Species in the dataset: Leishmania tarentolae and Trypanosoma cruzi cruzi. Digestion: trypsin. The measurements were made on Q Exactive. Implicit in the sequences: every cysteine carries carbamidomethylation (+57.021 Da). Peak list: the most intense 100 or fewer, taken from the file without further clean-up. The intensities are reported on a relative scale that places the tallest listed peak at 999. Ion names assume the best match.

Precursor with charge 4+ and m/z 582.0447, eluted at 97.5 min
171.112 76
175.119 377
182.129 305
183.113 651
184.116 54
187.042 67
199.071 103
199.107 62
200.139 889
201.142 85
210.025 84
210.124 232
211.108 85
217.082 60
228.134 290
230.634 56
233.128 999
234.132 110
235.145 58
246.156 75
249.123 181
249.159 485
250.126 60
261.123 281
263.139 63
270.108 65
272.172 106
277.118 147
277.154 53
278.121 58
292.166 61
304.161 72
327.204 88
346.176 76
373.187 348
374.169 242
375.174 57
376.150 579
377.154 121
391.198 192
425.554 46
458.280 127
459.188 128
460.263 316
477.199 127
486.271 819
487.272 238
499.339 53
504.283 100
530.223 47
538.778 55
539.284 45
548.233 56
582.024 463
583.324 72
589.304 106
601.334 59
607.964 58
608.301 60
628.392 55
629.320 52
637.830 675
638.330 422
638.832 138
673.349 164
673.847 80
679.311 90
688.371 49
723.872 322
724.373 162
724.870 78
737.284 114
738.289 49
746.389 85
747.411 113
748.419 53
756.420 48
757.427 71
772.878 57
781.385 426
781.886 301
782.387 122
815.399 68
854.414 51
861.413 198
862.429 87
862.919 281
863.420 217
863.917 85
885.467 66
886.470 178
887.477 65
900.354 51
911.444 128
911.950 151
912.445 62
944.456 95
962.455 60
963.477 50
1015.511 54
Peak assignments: 175.119 [y1], 304.161 [y2], 460.263 [y3], 230.634 [y3++], 688.371 [y5], 538.778 [y8++], 589.304 [y9++], 637.830 [y10++], 425.554 [y10+++], 673.349 [y11++], 723.872 [y12++], 781.385 [y13++], 862.919 [y14++], 911.444 [y15++], 607.964 [y15+++], 228.134 [b2], 391.198 [b3], 504.283 [b4], 601.334 [b5], 629.320 [y10-NH3++], 772.878 [y13-NH3++], 210.124 [b2-H2O], 211.108 [b2-NH3], 373.187 [b3-H2O], 374.169 [b3-NH3], 486.271 [b4-H2O], 746.389 [b6-H2O], 861.413 [b7-H2O], 962.455 [b8-H2O], 200.139 [a2], 171.112 [internal-PT-CO], 199.071 [internal-DT-H2O], 199.107 [internal-PT], 217.082 [internal-DT], 233.128 [internal-PY-CO], 235.145 [internal-VY-CO], 249.159 [internal-YL-CO], 261.123 [internal-PY], 263.139 [internal-VY], 277.154 [internal-YL], 327.204 [internal-PTK], 376.150 [internal-PYD], 477.199 [internal-PYDT], 548.233 [internal-PYDTA], 201.142 [a2 isotope], 234.132 [internal-PY-CO isotope], 375.174 [b3-NH3 isotope], 377.154 [internal-PYD isotope], 487.272 [b4-H2O isotope], 539.284 [y8++ isotope], 608.301 [y15+++ isotope], 638.330 [y10++ isotope], 638.832 [y10++ 2nd isotope], 673.847 [y11++ isotope], 724.373 [y12++ isotope], 724.870 [y12++ 2nd isotope], 781.886 [y13++ isotope], 782.387 [y13++ 2nd isotope], 863.420 [y14++ isotope], 863.917 [y14++ 2nd isotope], 911.950 [y15++ isotope], 912.445 [y15++ 2nd isotope]
Best candidate: QVYLPYDTAPTKMELDRER
Assignment confidence: confident
Molecular formula: C102H161N27O33S; Intensity explained: 75%; Bond coverage: 14 of 18; Protein match: Uncharacterized protein (LtaPh_0700700, A0A640K9E5); Residues: 75-93; Measured neutral mass: 2324.150 Da; Order not shown by the fragments: Q1-V2, K12-E14, L15-D16